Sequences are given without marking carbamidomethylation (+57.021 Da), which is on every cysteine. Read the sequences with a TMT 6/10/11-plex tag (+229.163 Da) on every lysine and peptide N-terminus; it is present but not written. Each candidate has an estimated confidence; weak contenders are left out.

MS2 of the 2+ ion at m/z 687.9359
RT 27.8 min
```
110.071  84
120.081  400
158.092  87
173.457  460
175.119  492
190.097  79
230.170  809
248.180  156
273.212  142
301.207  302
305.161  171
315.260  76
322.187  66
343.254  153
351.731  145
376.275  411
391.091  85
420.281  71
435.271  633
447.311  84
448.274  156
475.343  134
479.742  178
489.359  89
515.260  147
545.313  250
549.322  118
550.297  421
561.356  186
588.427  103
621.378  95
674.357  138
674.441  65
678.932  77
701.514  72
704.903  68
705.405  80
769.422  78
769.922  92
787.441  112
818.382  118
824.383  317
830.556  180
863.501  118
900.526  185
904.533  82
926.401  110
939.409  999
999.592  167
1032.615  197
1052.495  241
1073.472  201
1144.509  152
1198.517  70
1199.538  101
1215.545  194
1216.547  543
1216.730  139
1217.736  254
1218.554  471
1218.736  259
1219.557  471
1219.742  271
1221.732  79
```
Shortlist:
1. LSDELLVK (confident, 99%)
Modified residues: only the fixed ones
Formula: C57[13C]8H113N11[15N]2O18
Calculated monoisotopic mass: 1373.8536 Da
Intensity explained: 23%
Bond coverage: 6 of 7
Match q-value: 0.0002
Measured neutral mass: 1373.857 Da
Order not shown by the fragments: S2-D3
Explained peaks: 230.170 = tag ion, 376.275 = y1, 545.313 = b3, 1032.615 = y7, 900.526 = b6, 830.556 = y5, 999.592 = b7, 343.254 = b1, 674.357 = b4, 475.343 = y2, 787.441 = b5, 588.427 = y3, 769.422 = b5-H2O, 678.932 = precursor-H2O++, 315.260 = a1, 701.514 = y4
Likely interfering peptide: AFTCDDLFR [z=2] - 175.119 = y1, 322.187 = y2, 435.271 = y3, 448.274 = b2, 549.322 = b3, 550.297 = y4, 824.383 = b5, 926.401 = y7, 939.409 = b6, 1052.495 = b7, 1073.472 = y8

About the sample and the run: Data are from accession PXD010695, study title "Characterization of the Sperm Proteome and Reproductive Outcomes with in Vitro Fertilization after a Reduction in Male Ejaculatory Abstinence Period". Sample origin: Homo sapiens. Recorded for this sample: material: sperm from semen; clinical group: normal. The protease here was trypsin. Acquisition: HCD on Orbitrap Fusion.